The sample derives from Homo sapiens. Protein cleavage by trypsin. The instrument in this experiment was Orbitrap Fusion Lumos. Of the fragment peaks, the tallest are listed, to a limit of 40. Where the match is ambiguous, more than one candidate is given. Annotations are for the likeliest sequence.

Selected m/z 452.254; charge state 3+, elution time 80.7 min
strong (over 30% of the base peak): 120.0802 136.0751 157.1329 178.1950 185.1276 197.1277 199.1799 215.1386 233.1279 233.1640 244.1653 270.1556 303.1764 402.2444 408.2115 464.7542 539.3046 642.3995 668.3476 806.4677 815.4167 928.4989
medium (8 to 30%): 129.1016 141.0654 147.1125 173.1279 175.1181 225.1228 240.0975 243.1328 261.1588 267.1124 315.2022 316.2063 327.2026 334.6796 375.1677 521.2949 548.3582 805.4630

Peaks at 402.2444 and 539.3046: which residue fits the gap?
Gap of 137.0602 observed, consistent with residue mass 137.0589 for histidine (H).

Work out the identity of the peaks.
175.1181 -> y(1)+ +R | 303.1764 -> y(2)+ +Q | 402.2444 -> y(3)+ +V | 539.3046 -> y(4)+ +H | 270.1556 -> y(4)++ | 668.3476 -> y(5)+ +E | 334.6796 -> y(5)++ | 815.4167 -> y(6)+ +F | 408.2115 -> y(6)++ | 928.4989 -> y(7)+ +L | 464.7542 -> y(7)++ | 521.2949 -> y(8)++ +L | 243.1328 -> b(2)+ +EL | 225.1228 -> b(2)-H2O+ | 215.1386 -> a(2)+ | 157.1329 -> LA-CO internal | 185.1276 -> LA internal | 233.1640 -> LF-CO internal | 261.1588 -> LF internal | 120.0802 -> imm F

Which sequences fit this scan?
{"ELALLFEHVQR": "99%"}